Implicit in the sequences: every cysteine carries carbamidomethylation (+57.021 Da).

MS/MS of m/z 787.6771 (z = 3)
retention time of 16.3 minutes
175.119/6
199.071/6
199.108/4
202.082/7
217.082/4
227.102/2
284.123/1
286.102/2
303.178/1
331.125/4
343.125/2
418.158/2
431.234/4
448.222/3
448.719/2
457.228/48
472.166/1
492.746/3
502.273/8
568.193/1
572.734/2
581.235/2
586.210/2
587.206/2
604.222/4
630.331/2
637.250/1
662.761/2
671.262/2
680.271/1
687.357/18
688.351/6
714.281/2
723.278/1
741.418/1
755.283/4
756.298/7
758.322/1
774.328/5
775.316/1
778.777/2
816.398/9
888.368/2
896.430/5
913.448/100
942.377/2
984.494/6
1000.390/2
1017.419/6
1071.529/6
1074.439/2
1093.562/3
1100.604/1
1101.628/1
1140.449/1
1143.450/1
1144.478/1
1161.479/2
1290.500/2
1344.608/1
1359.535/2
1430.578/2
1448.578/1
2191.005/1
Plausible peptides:
1. NSESGEK(ac)NEGSESAPEGQAQQR | very strong
Theoretical neutral mass: 2360.0113 Da; Intensity explained: 85%; Bond coverage: 19 of 21; Protein match: Y-box-binding protein 1 (YBX1, P67809); Residues: 164-185; Taxon: Homo sapiens; Stretches of unproven order: N1-S2, G5-E6
Marked peaks: y8 at 913.448 | y8^2 at 457.228 | y6 at 687.357 | y7 at 816.398 | y4 at 502.273 | b2 at 202.082 | y10 at 1071.529 | internal-SE-H2O at 199.071 | y9 at 984.494 | b9 at 1017.419 | y1 at 175.119 | b7 at 774.328 | y8-NH3 at 896.430 | y3 at 431.234 | internal-PE-CO at 199.108 | b3 at 331.125 | internal-SE at 217.082 | b6 at 604.222 | y8-H2O^2 at 448.222 | y9^2 at 492.746 | internal-PE at 227.102 | b11^2 at 581.235 | b11 at 1161.479 | y5 at 630.331 | y8-NH3^2 at 448.719 | b14-H2O at 1430.578 | b4 at 418.158 | b6-H2O at 586.210 | b13-H2O at 1359.535 | b8 at 888.368 | b9-NH3 at 1000.390 | b12 at 1290.500 | b10 at 1074.439 | y2 at 303.178 | y13 at 1344.608 | b13-H2O^2 at 680.271 | internal-PEG at 284.123 | b12-NH3^2 at 637.250 | b14 at 1448.578 | b11-H2O at 1143.450

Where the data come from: The sample analysed here came from Homo sapiens. Conditions of this sample: run type: fraction series; strain: Jurkat; material: cell lysate; extract: ubiquitinated peptides (COFRADIC enrichment); method: Q Exactive. Ion dissociation was performed by HCD.